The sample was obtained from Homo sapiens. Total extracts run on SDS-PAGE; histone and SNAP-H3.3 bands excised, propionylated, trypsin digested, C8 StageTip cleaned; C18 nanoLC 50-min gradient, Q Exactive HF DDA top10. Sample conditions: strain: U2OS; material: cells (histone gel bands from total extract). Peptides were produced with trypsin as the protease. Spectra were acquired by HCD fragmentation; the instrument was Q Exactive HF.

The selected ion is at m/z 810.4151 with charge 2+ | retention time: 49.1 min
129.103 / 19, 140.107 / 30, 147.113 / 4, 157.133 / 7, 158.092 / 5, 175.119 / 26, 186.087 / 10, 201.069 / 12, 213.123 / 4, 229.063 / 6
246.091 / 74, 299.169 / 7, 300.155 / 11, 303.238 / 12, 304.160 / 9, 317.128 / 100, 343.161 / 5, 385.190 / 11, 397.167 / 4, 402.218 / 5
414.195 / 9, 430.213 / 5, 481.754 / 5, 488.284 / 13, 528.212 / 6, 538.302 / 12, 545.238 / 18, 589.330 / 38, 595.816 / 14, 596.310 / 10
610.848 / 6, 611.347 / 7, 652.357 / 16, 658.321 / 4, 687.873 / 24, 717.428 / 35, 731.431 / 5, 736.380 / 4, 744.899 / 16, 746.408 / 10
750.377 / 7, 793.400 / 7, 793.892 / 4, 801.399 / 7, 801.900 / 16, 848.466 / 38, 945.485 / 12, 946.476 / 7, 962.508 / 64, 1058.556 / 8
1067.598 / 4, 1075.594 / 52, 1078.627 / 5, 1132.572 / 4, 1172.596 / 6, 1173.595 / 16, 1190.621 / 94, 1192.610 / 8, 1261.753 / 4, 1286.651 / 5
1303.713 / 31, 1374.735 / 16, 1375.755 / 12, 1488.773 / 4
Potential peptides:
- MNALDLNMKTK[Propionyl]ER | 90%
Modifications: propionylation on K11; Formula: C67H118N20O22S2; Calculated mass: 1618.8171 Da; Explained intensity: 79%; Source protein: Heme oxygenase 2 (HMOX2, P30519); Organism: Homo sapiens; Measured neutral mass: 1618.816 Da; Residues whose order the peaks leave open: none
Annotation: 158.09 is y1-NH3+; 175.12 is y1+; 186.09 is internal-NA; 229.06 is b2-NH3+; 246.09 is b2+; 300.16 is internal-ALD; 304.16 is y2+; 317.13 is b3+; 343.16 is internal-DLN; 402.22 is a4+; 430.21 is b4+; 481.75 is y7++; 488.28 is y3+; 528.21 is b5-NH3+; 538.30 is y8++; 545.24 is b5+; 589.33 is y4+; 595.82 is y9++; 652.36 is y10++; 658.32 is b6+; 687.87 is y11++; 717.43 is y5+; 736.38 is y12-NH3++; 744.90 is y12++; 801.40 is precursor-H2O++; 801.90 is precursor-NH3++; 848.47 is y6+; 945.49 is y7-NH3+; 962.51 is y7+; 1058.56 is y8-NH3+; 1075.59 is y8+; 1172.60 is y9-H2O+; 1173.60 is y9-NH3+; 1190.62 is y9+; 1303.71 is y10+; 1374.74 is y11+; 1488.77 is y12+